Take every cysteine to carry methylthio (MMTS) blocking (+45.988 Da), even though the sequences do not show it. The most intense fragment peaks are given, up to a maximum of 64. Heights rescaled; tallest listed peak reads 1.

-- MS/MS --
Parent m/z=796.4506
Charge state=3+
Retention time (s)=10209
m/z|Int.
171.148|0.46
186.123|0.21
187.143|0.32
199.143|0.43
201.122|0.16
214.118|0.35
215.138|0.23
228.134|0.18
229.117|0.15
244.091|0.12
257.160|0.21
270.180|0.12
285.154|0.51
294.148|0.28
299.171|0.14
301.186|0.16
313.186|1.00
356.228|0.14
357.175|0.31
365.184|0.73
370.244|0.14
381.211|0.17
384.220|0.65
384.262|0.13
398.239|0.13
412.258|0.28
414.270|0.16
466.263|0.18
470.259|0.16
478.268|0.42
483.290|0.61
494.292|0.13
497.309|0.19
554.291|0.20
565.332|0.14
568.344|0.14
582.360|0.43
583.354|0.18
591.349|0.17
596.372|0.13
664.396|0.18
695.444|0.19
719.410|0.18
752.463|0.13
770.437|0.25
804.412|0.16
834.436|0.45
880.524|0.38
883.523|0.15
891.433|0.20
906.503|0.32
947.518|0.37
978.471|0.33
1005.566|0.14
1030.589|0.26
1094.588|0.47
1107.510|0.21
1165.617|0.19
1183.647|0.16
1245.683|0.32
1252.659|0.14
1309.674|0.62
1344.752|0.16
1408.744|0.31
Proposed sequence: VVNVAVIGAGVVGSAFLDQLLAM[+15.9949]K, probability 99%
PTMs: oxidation on M23
Monoisotopic mass: 2386.3294 Da
Intensity explained: 77%
From protein: Homoserine dehydrogenase (HOM6, P31116)
Position in protein: 5-28
Protein's organism: Saccharomyces cerevisiae
Neutral mass: 2386.330 Da
Fragment assignments: 294.148 is y2; 365.184 is y3; 478.268 is y4; 591.349 is y5; 719.410 is y6; 834.436 is y7; 947.518 is y8; 1094.588 is y9; 1165.617 is y10; 1252.659 is y11; 1309.674 is y12; 1408.744 is y13; 199.143 is b2; 313.186 is b3; 412.258 is b4; 483.290 is b5; 582.360 is b6; 695.444 is b7; 752.463 is b8; 880.524 is b10; 301.186 is y3-64; 414.270 is y4-64; 770.437 is y7-64; 883.523 is y8-64; 1030.589 is y9-64; 1245.683 is y12-64; 1344.752 is y13-64; 466.263 is b5-17; 565.332 is b6-17; 171.148 is a2; 384.262 is a4; 186.123 is int(VN-28); 201.122 is int(LD-28); 214.118 is int(VN); 228.134 is int(AGV); 229.117 is int(LD); 244.091 is int(DQ); 270.180 is int(VAV); 285.154 is int(NVA); 299.171 is int(IGAG); 357.175 is int(LDQ); 384.220 is int(VNVA); 470.259 is int(LDQL)

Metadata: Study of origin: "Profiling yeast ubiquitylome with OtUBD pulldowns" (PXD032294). Sampled organism(s): Saccharomyces cerevisiae. Sample details: material: whole cell lysate, affinity pulldown eluate; medium: YPD; time: mid-exponential phase. Peptides were generated by digestion with trypsin. The measurements were made on Q Exactive.